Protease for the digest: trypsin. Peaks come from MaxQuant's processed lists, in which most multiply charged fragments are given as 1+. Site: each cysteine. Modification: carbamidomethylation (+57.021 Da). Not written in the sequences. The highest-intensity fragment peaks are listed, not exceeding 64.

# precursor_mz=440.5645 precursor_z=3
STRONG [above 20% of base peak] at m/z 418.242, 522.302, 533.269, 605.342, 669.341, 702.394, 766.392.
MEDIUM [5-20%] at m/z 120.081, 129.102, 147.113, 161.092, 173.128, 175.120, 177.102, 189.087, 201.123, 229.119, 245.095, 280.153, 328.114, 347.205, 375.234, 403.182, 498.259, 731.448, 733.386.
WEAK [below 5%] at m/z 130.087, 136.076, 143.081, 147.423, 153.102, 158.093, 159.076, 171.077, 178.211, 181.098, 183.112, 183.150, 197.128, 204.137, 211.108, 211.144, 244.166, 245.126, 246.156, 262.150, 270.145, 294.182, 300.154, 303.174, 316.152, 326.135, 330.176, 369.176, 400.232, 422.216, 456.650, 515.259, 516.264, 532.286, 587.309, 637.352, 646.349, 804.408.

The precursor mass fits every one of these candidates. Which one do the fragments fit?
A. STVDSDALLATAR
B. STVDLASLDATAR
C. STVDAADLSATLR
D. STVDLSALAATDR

B fits best. Match counts for b and y ions: 6 for A, 12 for B, 3 for C and 7 for D.

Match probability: 99%
Fragment ions: y1-NH3 (158.093) | a2 (161.092) | b2-H2O (171.077) | y1 (175.120) | b2 (189.087) | y2 (246.156) | b3-H2O (270.145) | int DLA (300.154) | int TVD (316.152) | y3-NH3 (330.176) | y3 (347.205) | y4-H2O (400.232) | b4 (403.182) | y4 (418.242) | b5-H2O (498.259) | y5-H2O (515.259) | b5 (516.264) | y5 (533.269) | b6 (587.309) | y6 (646.349) | y7 (733.386) | y8 (804.408)